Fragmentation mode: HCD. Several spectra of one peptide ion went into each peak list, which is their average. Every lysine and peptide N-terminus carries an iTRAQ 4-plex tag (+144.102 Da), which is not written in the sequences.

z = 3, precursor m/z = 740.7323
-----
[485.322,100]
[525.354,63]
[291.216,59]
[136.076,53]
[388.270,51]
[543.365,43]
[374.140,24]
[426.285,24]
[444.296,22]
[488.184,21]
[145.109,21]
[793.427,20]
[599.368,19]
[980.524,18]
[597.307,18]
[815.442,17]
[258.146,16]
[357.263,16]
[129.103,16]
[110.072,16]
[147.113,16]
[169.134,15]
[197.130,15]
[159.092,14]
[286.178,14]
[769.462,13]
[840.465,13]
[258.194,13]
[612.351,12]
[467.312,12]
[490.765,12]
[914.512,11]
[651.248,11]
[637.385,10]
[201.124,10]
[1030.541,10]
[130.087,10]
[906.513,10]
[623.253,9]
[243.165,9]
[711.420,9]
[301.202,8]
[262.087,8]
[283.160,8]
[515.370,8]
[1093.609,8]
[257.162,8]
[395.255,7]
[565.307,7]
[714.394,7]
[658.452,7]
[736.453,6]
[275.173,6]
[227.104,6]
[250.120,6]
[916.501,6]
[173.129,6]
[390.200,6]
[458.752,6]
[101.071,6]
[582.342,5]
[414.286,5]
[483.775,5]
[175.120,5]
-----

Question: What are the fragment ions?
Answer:
ion	m/z
imm. Y	136.076
intact tag	145.109
internal-VP-CO	169.134
internal-VT-CO	173.129
internal-VP	197.130
internal-VT	201.124
internal-PE	227.104
y3++	243.165
b1	258.194
internal-M[Oxidation]N	262.087
internal-VSV	286.178
y1	291.216
b2	357.263
internal-PEM[Oxidation]	374.140
y2	388.270
b3-H2O	426.285
b3	444.296
y3-H2O	467.312
y3	485.322
internal-PEM[Oxidation]N	488.184
a4	515.370
b4-H2O	525.354
b4	543.365
y4-NH3	582.342
y4	599.368
internal-PEM[Oxidation]NY	651.248
y5	714.394
b6	769.462
y6	815.442
y7	914.512
b7	916.501
b8	1030.541

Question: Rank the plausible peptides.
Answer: LVSVPEM[Oxidation]NYLVTDNPPK [confident]

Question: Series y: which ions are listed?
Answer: y1, y2, y3, y4, y5, y6 and y7.

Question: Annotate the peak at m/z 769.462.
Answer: The ion b6 accounts for m/z 769.462: the first 6 residues (LVSVPE), charge 1+.